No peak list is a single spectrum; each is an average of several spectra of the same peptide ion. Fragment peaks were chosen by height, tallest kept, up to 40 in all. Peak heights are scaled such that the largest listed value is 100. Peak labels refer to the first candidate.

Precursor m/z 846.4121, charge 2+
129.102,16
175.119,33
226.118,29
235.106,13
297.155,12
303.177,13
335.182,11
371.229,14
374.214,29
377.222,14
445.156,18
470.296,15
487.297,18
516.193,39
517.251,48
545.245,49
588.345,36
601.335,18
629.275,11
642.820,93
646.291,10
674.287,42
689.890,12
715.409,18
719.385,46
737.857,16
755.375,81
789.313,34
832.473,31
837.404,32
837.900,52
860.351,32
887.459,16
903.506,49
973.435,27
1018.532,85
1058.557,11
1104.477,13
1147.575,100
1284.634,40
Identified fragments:
- 175.119: y1
- 226.118: PQ internal
- 297.155: APQ internal
- 303.177: y2
- 374.214: y3
- 487.297: y4
- 517.251: a5
- 545.245: b5
- 588.345: y5
- 642.820: y11 2+
- 646.291: a6
- 674.287: b6
- 719.385: y6
- 755.375: y13 2+
- 789.313: b7
- 832.473: y7
- 837.404: p-H2O 2+
- 837.900: p-NH3 2+
- 860.351: b8
- 903.506: y8
- 973.435: b9
- 1018.532: y9
- 1104.477: b10
- 1147.575: y10
- 1284.634: y11
Possible sequences:
#1 Q(-17.03)APQHEDALMTLAQR, 0.99
Modifications: cyclisation to pyroglutamate on Q1
Matched intensity: 81%
From protein: Trehalose-6-phosphate phosphatase (otsB, P31678)
Position in protein: 135-149
Order taken from the database: Q1-A2, P3-Q4

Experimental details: Organism: Escherichia coli. Tandem mass spectra were obtained by HCD.